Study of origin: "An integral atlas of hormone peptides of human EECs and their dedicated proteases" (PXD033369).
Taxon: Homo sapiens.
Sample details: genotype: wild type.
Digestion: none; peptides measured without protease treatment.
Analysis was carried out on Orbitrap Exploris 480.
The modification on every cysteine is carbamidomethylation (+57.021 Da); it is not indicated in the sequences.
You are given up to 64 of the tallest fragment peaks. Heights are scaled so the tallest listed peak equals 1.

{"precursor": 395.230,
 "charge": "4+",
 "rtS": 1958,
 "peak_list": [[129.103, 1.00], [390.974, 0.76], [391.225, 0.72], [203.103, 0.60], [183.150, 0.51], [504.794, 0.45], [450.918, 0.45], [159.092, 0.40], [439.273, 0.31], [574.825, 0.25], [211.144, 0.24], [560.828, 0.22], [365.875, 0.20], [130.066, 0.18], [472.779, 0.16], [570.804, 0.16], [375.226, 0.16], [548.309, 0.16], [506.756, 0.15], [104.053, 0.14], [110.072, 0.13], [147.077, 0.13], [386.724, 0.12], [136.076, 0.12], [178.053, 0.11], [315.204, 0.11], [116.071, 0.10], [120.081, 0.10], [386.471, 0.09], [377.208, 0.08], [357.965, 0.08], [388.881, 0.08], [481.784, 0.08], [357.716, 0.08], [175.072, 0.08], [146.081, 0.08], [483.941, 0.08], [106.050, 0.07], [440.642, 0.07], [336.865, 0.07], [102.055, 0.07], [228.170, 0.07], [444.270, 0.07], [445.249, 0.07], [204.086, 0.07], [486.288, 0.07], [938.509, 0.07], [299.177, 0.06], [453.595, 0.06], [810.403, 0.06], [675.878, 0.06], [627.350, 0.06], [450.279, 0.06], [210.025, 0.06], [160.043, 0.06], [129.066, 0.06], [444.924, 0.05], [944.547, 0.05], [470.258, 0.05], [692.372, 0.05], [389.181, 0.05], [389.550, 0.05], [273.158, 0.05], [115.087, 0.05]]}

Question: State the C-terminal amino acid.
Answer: The residue is serine (S).

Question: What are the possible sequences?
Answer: KVPIKMQVKHWPS
Estimated confidence: secure, 99%

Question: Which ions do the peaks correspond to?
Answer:
mz,ion
106.050,y1
203.103,y2
389.181,y3
377.208,y6(2+)
506.756,y8(2+)
570.804,y9(2+)
627.350,y10(2+)
675.878,y11(2+)
450.918,y11(3+)
483.941,y12(3+)
228.170,b2
211.144,b2-NH3
390.974,p-NH3(4+)
104.053,immonium M
110.072,immonium H
159.092,immonium W
391.225,p-NH3(4+) M+1

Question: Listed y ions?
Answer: y1, y2, y3, y6, y8, y9, y10, y11 and y12.